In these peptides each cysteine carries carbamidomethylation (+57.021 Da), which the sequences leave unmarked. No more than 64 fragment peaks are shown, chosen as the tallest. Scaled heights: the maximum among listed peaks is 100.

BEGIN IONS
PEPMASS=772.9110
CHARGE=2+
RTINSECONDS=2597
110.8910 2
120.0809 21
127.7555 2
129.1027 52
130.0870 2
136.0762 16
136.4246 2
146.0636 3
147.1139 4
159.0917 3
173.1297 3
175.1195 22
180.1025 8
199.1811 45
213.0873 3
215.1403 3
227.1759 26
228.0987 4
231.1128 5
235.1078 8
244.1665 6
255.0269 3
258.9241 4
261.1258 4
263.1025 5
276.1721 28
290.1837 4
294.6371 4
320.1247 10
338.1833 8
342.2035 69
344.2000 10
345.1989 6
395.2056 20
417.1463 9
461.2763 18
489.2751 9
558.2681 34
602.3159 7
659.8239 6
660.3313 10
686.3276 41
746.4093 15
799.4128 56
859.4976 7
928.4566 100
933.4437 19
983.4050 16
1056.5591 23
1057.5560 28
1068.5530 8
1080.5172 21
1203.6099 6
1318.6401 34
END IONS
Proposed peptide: IIDFKEIQYGYR [tentative] / LIDFKEIQYGYR [tentative]
These differ only by I and L, which have the same mass.
Neutral mass: 1543.807 Da
Fragment annotation, assuming the first:
120.0809,F immonium
136.0762,Y immonium
175.1195,y1
199.1811,a2
227.1759,b2
235.1078,int(DF-CO)
263.1025,int(DF)
276.1721,int(FK)
338.1833,y2
342.2035,b3
395.2056,y3
461.2763,a4
489.2751,b4
558.2681,y4
602.3159,y9(2+)
659.8239,y10(2+)
660.3313,y10(2+) M+1
686.3276,y5
746.4093,b6
799.4128,y6
859.4976,b7
928.4566,y7
1056.5591,y8
1057.5560,y8 M+1
1203.6099,y9
1318.6401,y10

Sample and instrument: This one is from Homo sapiens. Protease: trypsin. The data were collected using HCD fragmentation.